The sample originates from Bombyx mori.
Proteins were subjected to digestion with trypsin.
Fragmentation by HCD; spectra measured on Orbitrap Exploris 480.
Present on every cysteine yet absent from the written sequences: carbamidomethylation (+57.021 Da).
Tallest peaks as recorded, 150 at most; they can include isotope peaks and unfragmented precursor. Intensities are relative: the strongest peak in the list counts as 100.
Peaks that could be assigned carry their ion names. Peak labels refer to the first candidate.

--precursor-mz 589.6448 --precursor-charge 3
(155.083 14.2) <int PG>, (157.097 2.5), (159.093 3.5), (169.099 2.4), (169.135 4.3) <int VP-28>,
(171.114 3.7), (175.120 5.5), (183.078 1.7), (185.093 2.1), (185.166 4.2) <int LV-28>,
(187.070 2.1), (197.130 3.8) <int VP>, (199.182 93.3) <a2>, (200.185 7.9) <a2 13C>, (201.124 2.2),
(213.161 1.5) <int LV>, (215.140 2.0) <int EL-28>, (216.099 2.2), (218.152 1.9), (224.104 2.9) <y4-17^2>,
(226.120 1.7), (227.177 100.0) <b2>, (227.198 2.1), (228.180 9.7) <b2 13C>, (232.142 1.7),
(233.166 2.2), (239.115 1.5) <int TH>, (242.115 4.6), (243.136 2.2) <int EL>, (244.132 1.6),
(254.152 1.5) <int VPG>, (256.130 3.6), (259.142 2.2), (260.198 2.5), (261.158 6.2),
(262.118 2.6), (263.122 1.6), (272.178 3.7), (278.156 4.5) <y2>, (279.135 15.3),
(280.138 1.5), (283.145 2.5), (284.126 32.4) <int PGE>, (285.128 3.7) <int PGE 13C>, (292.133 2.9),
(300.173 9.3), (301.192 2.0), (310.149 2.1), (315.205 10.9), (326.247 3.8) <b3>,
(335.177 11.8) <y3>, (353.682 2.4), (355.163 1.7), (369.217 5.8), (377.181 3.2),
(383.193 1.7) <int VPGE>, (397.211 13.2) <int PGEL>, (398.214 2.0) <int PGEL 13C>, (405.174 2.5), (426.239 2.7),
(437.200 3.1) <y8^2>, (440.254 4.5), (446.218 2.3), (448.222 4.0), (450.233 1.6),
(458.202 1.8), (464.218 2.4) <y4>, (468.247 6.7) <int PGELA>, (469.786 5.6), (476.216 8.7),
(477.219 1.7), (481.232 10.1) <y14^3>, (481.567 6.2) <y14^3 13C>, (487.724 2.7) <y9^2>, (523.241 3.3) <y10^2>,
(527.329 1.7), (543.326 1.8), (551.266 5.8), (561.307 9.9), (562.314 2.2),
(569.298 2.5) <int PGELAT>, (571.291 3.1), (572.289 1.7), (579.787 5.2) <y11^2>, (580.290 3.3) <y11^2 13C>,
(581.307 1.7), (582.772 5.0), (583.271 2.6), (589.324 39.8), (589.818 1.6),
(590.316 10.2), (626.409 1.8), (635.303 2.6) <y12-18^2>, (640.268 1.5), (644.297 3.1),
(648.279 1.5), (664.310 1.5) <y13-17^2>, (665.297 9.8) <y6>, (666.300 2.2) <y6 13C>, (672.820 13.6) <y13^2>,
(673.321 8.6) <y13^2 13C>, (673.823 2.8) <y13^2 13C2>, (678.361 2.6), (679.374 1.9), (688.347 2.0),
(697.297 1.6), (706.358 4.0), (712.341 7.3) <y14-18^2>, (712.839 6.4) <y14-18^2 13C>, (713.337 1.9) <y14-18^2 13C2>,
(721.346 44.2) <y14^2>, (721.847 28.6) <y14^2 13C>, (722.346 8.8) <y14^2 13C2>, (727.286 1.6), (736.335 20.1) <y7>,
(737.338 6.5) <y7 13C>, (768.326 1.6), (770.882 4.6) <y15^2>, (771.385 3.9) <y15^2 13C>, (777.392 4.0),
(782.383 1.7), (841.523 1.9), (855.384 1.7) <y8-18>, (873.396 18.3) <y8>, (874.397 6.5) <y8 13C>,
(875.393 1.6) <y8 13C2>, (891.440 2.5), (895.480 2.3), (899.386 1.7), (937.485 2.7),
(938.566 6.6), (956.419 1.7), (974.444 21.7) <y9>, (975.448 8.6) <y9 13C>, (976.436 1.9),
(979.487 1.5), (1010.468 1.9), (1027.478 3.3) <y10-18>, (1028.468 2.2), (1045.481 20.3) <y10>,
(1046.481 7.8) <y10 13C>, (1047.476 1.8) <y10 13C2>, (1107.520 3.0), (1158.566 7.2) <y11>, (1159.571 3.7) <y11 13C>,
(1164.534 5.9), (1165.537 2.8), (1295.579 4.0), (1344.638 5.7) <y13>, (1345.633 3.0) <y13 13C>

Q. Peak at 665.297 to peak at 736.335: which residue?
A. The interval measures 71.038 and matches alanine (A), residue mass 71.037.

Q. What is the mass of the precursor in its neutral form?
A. Multiplying (m/z − 1.00728) by 3 gives a neutral mass of 1765.913 Da.

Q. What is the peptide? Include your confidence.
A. LLVPGELATHANSEGMK, probability 99%